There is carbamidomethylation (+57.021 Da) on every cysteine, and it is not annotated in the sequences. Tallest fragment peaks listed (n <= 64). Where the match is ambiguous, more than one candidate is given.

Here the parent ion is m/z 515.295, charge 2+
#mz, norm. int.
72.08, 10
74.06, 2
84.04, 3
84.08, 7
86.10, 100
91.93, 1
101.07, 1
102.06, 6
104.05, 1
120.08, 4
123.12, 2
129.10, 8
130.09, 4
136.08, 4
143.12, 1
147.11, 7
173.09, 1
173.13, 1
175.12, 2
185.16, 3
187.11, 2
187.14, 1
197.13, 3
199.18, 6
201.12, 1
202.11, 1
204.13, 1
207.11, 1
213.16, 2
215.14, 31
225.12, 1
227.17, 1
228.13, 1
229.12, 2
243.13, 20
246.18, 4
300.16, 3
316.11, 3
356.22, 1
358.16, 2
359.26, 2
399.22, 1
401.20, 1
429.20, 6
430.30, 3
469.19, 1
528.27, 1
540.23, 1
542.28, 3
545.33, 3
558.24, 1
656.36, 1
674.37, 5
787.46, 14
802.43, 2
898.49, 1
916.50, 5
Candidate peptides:
- IELEDALVK (prob. 99%)
Calculated mass: 1028.5754 Da | Intensity explained: 83% | Bonds covered: 8 of 8 | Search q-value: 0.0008 | Measured neutral mass: 1028.575 Da | Order not fixed by the main ion series: none
Fragment matches: 147.11 (y1); 246.18 (y2); 359.26 (y3); 430.30 (y4); 545.33 (y5); 674.37 (y6); 787.46 (y7); 916.50 (y8); 243.13 (b2); 356.22 (b3); 129.10 (y1-H2O); 130.09 (y1-NH3); 656.36 (y6-H2O); 898.49 (y8-H2O); 225.12 (b2-H2O); 215.14 (a2); 185.16 (internal LV-CO); 213.16 (internal LV); 300.16 (internal DAL); 316.11 (internal EDA); 358.16 (internal LED); 399.22 (internal DALV); 429.20 (internal LEDA); 72.08 (imm(V)); 84.04 (imm(E-H2O)); 84.08 (imm(K-NH3)); 86.10 (imm(L/I)); 102.06 (imm(E))

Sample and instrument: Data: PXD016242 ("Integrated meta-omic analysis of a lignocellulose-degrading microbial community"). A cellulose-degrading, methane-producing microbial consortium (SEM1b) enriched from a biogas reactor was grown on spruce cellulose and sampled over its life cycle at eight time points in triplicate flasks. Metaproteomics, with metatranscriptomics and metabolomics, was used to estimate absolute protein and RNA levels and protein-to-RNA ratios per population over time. Recorded for this sample: organism: SEM1b microbial consortium (Ruminiclostridium thermocellum, Coprothermobacter proteolyticus, Methanothermobacter thermautotrophicus and others); material: cells from culture; medium: spruce cellulose medium; time: 13 h. The digestion used trypsin. Fragment spectra were generated by HCD and measured on Q Exactive.